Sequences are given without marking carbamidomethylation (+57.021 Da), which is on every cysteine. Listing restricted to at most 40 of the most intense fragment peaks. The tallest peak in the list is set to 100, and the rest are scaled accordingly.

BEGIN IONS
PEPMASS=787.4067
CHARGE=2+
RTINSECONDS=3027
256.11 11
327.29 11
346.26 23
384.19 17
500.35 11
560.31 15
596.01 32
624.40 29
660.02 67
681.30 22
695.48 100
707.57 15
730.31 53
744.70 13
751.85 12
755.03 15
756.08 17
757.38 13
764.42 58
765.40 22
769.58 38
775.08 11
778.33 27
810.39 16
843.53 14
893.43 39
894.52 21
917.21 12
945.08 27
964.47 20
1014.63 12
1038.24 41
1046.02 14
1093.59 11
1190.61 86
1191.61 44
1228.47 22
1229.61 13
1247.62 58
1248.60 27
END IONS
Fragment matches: 256.11: b3+; 327.29: b4+; 346.26: y3+; 384.19: b5+; 560.31: y5+; 596.01: y11++; 624.40: y12++; 660.02: y13++; 681.30: b8+; 695.48: y14++; 751.85: y15++; 764.42: y7+; 765.40: y7+ isotope; 778.33: precursor-H2O++; 810.39: b9+; 893.43: y8+; 894.52: y8+ isotope; 964.47: y9+; 1014.63: b11+; 1093.59: y10+; 1190.61: y11+; 1191.61: y11+ isotope; 1228.47: b13+; 1247.62: y12+; 1248.60: y12+ isotope
Proposed peptide: ALAAGPEAEGFDVAQK [confident]
PTMs: none
Calculated monoisotopic mass: 1572.7784 Da
Mass error: +13.0 ppm
Matched intensity: 72%
Cleavages seen: 11 of 15
Measured neutral mass: 1572.799 Da
Order not shown by the fragments: G10-F11, D12-V13, A14-K16

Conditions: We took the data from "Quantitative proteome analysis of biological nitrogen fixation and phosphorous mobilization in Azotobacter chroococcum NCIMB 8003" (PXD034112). Cells washed in phosphate buffer, sonicated, proteins precipitated with 2D Clean-Up kit, resuspended in urea buffer; label-free LC-MS/MS on Orbitrap Fusion. Sample conditions: organism: Azotobacter chroococcum; strain: NCIMB 8003; material: cells. Peptides were produced with trypsin as the protease. Instrument and fragmentation method: Orbitrap Fusion, CID. Low-resolution MS/MS; allow 0.5 m/z on fragment masses.